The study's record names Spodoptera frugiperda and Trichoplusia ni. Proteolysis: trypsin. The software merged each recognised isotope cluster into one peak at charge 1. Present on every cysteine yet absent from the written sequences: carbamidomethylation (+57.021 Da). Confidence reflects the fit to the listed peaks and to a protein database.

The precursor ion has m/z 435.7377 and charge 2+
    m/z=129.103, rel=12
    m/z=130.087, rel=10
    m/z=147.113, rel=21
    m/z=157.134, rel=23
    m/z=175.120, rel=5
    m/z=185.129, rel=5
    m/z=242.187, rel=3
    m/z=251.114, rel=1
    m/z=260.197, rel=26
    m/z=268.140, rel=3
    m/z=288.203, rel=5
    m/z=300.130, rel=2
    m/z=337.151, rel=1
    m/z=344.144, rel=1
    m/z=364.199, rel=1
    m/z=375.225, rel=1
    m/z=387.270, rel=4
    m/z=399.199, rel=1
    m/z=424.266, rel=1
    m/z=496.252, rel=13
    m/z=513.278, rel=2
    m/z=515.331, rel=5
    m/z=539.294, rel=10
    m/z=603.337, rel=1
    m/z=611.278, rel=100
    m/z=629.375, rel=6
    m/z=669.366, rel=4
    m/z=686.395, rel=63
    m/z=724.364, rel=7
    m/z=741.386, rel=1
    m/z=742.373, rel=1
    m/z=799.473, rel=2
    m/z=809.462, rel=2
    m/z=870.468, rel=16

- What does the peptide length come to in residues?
  7 residues long.

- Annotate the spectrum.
  147.113 y(1); 260.197 y(2); 375.225 y(3); 603.337 y(5); 268.140 b(2); 496.252 b(4); 611.278 b(5); 724.364 b(6); 129.103 y(1)-H2O; 130.087 y(1)-NH3; 242.187 y(2)-H2O; 251.114 b(2)-NH3; 364.199 b(3)-NH3; 870.468 parent; 344.144 internal IDD

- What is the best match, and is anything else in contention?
  1. (pyro)-QRIDDIK (high, 95%)

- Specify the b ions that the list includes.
  b2, b4, b5 and b6.

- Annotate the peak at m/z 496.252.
  At m/z 496.252 the ion is b(4), which denotes the first 4 residues (QRID), charge 1+.

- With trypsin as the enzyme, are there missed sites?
  Count: 1. Location: after R2.

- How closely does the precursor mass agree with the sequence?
  theoretical_mz=435.7376; error=+0.2 ppm.